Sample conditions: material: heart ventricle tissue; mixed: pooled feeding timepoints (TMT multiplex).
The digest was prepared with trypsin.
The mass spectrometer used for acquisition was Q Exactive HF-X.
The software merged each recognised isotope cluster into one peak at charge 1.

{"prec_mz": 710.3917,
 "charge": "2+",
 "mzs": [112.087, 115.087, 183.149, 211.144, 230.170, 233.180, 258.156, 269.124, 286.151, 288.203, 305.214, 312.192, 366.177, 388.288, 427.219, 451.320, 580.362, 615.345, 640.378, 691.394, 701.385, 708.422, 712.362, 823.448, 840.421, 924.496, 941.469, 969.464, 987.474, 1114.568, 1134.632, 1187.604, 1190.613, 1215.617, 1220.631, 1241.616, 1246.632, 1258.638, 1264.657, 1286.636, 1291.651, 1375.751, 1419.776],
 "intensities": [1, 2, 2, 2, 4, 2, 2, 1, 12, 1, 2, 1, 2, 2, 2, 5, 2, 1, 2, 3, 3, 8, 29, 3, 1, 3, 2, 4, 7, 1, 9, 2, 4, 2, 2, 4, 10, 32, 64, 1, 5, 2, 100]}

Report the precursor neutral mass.
By the relation M = (m/z − 1.00728) × 2, M is 1418.769 Da.

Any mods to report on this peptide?
Yes. The peptide carries the following: acetylation on the N-terminus and a TMTpro tag on K9.

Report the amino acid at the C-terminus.
It is lysine (K).

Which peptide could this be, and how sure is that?
[Acetyl]-SRPLTDQEK[TMTpro]
Chance of being right: 0.99

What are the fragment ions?
1419.776 prec, 712.362 b6, 286.151 b2, 1134.632 y7, 708.422 y3, 451.320 y1, 969.464 b8, 924.496 y5, 823.448 y4, 701.385 prec-H2O(2+), 691.394 y3-NH3, 305.214 tag ion, 580.362 y2, 258.156 a2, 427.219 PLTD internal, 941.469 a8, 366.177 b3-NH3, 112.087 immonium R-NH3, 312.192 PLT internal, 840.421 b7, 269.124 b2-NH3

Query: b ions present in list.
b2, b6, b7 and b8.

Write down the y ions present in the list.
y1, y2, y3, y4, y5 and y7.

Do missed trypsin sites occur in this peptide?
No, none.

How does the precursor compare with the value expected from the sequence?
Since the calculated m/z is 710.3918, the error works out to -0.1 ppm.